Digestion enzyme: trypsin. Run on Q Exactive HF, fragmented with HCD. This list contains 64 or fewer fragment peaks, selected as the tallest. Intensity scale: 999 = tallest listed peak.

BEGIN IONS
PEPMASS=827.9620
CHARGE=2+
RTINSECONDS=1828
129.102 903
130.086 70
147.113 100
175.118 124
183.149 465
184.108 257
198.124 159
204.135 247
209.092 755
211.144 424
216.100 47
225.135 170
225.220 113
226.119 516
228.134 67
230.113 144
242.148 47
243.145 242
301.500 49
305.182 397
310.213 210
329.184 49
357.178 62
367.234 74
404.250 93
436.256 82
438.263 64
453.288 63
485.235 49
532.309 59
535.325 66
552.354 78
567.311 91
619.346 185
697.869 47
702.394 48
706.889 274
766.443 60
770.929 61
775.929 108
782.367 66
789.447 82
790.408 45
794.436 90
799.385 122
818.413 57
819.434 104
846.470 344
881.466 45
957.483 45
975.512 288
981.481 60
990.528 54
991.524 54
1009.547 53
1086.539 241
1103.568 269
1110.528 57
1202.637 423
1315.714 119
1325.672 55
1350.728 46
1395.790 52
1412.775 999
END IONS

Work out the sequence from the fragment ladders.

Precursor: m/z 827.9620; charge: 2+; neutral mass: 1653.909 Da.

With water plus a proton (19.018) as the starting point, the y ladder from the C-terminus reads:
y1 147.113: +128.095 = K
y2 204.135: +57.022 = G
y3 305.182: +101.047 = T
y4 404.250: +99.068 = V
y5 532.309: +128.059 = Q
y6 619.346: +87.037 = S
y8 789.447: +170.101 = tentatively A + V, or G + L/I, order unknown
y9 846.470: +57.023 = G
y10 975.512: +129.042 = E
y11 1103.568: +128.056 = Q
y12 1202.637: +99.069 = V
y13 1315.714: +113.077 = L/I
y14 1412.775: +97.061 = P
Subtracting the last y ion from MH+: 242.14 = tentatively E + L/I, or K + N, order unknown

The b-ion series, read from the N-terminus, with a start of 1.007 (one proton):
b2 243.145: +242.138 = tentatively E + L/I, or K + N, order unknown
b4 453.288: +210.143 = tentatively L/I + P, order unknown
b5 552.354: +99.066 = V
b(n) 1350.728: +798.374 = a stretch that the mass alone does not identify
(MH+ - H2O) less the final b ion: 286.18 = a stretch that the mass alone does not identify

Putting the steps together: [242.138]PLVQEG[170.101]SQVTGK. This is not a full sequence. Leu and Ile weigh the same, so both are written L.

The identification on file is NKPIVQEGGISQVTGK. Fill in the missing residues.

The gap of 242.138 is NK, calculated 242.138.
The gap of 170.101 is GI, calculated 170.106.
Its calculated mass is 1653.905 Da, and the precursor gives 1653.909.

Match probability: 99%
Peak annotations: y1-H2O+ (129.102), y1-NH3+ (130.086), y1+ (147.113), internal PI-CO (183.149), y2+ (204.135), internal PI (211.144), internal SQ (216.100), b2-H2O+ (225.135), b2-NH3+ (226.119), internal VQ (228.134), b2+ (243.145), y3+ (305.182), internal PIV (310.213), internal ISQ (329.184), internal VQE (357.178), y4+ (404.250), b4-NH3+ (436.256), b4+ (453.288), y5+ (532.309), b5-NH3+ (535.325), b5+ (552.354), internal PIVQE (567.311), y6+ (619.346), y14++ (706.889), y8+ (789.447), y9+ (846.470), y10+ (975.512), y11-NH3+ (1086.539), y11+ (1103.568), y12+ (1202.637), y13+ (1315.714), b13+ (1350.728), y14+ (1412.775)